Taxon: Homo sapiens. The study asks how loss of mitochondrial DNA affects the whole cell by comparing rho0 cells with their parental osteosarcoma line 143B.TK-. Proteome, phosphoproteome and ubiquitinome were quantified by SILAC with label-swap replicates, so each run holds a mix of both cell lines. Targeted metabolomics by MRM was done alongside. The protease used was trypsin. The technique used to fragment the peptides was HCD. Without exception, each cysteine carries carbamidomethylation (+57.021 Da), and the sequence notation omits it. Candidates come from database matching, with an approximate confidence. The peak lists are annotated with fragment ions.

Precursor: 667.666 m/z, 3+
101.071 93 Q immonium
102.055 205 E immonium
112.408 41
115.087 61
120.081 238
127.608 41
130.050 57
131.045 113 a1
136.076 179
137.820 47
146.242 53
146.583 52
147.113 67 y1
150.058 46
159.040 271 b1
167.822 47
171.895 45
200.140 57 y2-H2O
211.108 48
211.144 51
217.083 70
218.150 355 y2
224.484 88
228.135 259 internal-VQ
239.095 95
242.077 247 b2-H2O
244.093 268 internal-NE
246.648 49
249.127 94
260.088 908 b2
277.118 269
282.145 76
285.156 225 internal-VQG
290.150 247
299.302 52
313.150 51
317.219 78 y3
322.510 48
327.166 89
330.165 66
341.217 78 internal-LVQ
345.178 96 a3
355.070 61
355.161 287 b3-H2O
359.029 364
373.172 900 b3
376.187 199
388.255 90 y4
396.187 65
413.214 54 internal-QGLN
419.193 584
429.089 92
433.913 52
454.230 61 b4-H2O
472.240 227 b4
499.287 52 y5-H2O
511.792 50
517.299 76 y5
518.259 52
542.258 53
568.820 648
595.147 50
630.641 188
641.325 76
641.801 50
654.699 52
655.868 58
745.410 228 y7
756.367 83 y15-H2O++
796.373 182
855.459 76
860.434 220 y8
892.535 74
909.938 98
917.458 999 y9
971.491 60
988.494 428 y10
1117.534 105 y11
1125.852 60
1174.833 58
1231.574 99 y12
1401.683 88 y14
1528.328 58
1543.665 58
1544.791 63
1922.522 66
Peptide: [+43.0058]-DTLVQGLNEAGDDLEAVAK [very high, 99%]
Monoisotopic mass: 1999.9698 Da
Intensity explained: 56%
Cleavages seen: 16 of 18
Protein: eIF5-mimic protein 1 (BZW2, Q9Y6E2)
Order not fixed by the main ion series: G6-L7, D13-L14